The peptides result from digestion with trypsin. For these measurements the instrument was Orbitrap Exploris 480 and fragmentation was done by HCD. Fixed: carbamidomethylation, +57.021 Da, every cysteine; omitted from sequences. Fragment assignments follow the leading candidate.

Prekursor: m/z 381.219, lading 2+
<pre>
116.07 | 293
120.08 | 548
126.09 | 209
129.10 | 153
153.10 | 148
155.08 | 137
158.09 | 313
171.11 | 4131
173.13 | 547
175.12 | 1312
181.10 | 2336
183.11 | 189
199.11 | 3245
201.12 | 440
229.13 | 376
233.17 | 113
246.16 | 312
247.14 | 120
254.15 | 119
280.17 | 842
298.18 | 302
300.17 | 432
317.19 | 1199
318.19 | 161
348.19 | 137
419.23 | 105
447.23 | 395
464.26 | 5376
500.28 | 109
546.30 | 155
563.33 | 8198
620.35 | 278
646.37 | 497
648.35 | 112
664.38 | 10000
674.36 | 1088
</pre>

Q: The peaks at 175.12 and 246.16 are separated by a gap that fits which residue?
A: The difference is 71.04, which corresponds to alanine (A), residue mass 71.04.

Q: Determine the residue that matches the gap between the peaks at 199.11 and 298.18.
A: The difference is 99.07, which corresponds to valine (V), residue mass 99.07.

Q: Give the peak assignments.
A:
mz,ion
175.12,y1 +R
246.16,y2 +A
317.19,y3 +A
464.26,y4 +F
563.33,y5 +V
664.38,y6 +T
199.11,b2 +PT
298.18,b3 +V
158.09,y1-NH3
229.13,y2-NH3
300.17,y3-NH3
447.23,y4-NH3
546.30,y5-NH3
646.37,y6-H2O
181.10,b2-H2O
280.17,b3-H2O
171.11,a2
173.13,internal TV-CO
183.11,internal TV-H2O
201.12,internal TV
247.14,internal VF
348.19,internal TVF
419.23,internal TVFA
120.08,immonium F

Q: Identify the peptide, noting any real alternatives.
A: PTVFAAR
Estimated probability: 99%
Also possible: none in contention

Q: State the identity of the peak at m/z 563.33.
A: For m/z 563.33, the assignment is y5: the last 5 residues (VFAAR), charge 1+.